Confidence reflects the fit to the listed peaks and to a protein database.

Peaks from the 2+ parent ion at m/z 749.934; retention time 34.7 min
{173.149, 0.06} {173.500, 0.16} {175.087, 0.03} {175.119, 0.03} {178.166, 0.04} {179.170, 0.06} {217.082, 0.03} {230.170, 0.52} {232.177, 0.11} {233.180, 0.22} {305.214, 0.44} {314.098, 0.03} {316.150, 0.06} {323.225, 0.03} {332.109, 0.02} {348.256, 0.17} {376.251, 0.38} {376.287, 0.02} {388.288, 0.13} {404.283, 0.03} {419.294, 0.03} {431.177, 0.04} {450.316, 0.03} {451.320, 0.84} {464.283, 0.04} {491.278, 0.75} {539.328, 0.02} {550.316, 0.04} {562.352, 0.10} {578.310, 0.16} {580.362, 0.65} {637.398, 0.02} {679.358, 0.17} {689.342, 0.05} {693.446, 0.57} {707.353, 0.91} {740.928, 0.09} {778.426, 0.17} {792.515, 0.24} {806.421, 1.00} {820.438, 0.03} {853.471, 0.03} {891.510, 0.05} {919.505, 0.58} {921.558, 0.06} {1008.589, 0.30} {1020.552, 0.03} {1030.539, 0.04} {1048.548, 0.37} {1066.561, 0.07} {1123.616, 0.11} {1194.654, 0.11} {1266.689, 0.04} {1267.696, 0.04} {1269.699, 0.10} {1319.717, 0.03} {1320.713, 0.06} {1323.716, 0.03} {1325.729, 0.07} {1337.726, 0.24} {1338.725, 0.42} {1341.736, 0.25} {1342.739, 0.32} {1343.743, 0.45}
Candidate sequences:
1) (+304.21)-ADSEVIEK(+304.21) 99%
Formula: C53[13C]14H113N11[15N]4O22; Calculated mass: 1497.8536 Da; Matched intensity: 69%; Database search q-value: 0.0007; From protein: Utrophin (Utrn, G3V7L1); Position in protein: 1023-1030; Taxon: Rattus norvegicus; Order taken from the database: none
Fragment matches:
| m/z | ion |
|---|---|
| 451.320 | y1 |
| 580.362 | y2 |
| 693.446 | y3 |
| 792.515 | y4 |
| 921.558 | y5 |
| 1008.589 | y6 |
| 1123.616 | y7 |
| 376.251 | b1 |
| 491.278 | b2 |
| 578.310 | b3 |
| 707.353 | b4 |
| 806.421 | b5 |
| 919.505 | b6 |
| 1048.548 | b7 |
| 562.352 | y2-H2O |
| 689.342 | b4-H2O |
| 1030.539 | b7-H2O |
| 348.256 | a1 |
| 550.316 | a3 |
| 679.358 | a4 |
| 778.426 | a5 |
| 891.510 | a6 |
| 1020.552 | a7 |
| 740.928 | precursor-H2O^2 |
| 217.082 | internal SE |
| 314.098 | internal DSE-H2O |
| 316.150 | internal SEV |
| 332.109 | internal DSE |
| 431.177 | internal DSEV |
| 305.214 | tag ion |

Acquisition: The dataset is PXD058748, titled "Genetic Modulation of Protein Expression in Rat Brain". Sample source (organism): Rattus norvegicus. Sample conditions: material: whole brain. Proteolysis: trypsin. Data were collected with HCD fragmentation on Orbitrap Fusion.